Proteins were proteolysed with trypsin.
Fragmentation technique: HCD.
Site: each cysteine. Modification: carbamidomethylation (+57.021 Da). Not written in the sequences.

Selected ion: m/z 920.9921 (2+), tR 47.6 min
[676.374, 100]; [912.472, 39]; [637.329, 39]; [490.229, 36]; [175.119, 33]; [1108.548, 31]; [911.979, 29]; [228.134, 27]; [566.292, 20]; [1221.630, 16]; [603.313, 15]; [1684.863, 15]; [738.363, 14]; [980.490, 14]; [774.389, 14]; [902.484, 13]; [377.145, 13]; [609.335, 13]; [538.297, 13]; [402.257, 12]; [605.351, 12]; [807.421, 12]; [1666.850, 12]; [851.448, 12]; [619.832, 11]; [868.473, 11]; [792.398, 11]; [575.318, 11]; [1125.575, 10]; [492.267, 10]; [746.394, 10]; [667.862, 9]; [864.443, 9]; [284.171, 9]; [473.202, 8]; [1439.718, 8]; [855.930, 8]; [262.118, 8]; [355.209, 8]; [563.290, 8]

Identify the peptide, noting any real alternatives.
LNFDLIQELSHEARR
Posterior probability: 99%

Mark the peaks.
676.374 is y11²⁺, 912.472 is precursor-NH3²⁺, 490.229 is b4, 175.119 is y1, 1108.548 is y9-NH3, 911.979 is precursor-H2O²⁺, 228.134 is b2, 1221.630 is y10-NH3, 603.313 is b5, 738.363 is y6-NH3, 980.490 is y8-NH3, 377.145 is int(NFD), 402.257 is y3, 807.421 is y13²⁺, 1666.850 is b14, 851.448 is y7-NH3, 619.832 is y10²⁺, 868.473 is y7, 575.318 is a5, 1125.575 is y9, 667.862 is y11-NH3²⁺, 864.443 is y14²⁺, 473.202 is b4-NH3, 1439.718 is b12, 855.930 is y14-NH3²⁺, 262.118 is int(NF), 563.290 is y9²⁺

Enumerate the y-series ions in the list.
y1, y3, y7, y9, y10, y11, y13 and y14.